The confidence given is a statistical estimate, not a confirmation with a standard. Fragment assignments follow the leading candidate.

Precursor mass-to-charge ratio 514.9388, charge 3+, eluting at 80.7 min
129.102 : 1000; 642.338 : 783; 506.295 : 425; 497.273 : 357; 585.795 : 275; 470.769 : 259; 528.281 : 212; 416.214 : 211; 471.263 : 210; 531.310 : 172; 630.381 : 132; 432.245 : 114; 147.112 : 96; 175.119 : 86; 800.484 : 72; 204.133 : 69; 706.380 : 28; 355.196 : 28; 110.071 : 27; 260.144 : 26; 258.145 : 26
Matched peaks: 175.119 [y1] | 470.769 [y9^2+] | 528.281 [y10^2+] | 585.795 [y11^2+] | 642.338 [y12^2+] | 706.380 [y13^2+] | 260.144 [b2]
First choice: MKLN[+0.9840]DLSPAPGSRR
How sure: fairly high, 90%
Not ruled out: none in contention
Mods: deamidation on N4
Chemical formula: C64H111N21O21S
Calculated mass: 1541.7984 Da
Cleavages seen: 6 of 13
Source protein: Large ribosomal subunit protein uL15 (rplO, Q88QL6)
Position in protein: 1-14
Protein's organism: Pseudomonas putida
Order not shown by the fragments: L6-R13

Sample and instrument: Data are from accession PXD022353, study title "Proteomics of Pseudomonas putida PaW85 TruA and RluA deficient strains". The sample comes from Pseudomonas putida KT2440. Experimental condition: strain: PaW85 (KT2440 isogenic); material: whole cells; genotype: rluA deletion; medium: M9 glucose + casamino acids; time: mid-log phase. Cleavage enzyme: trypsin. Instrument used: LTQ Orbitrap XL.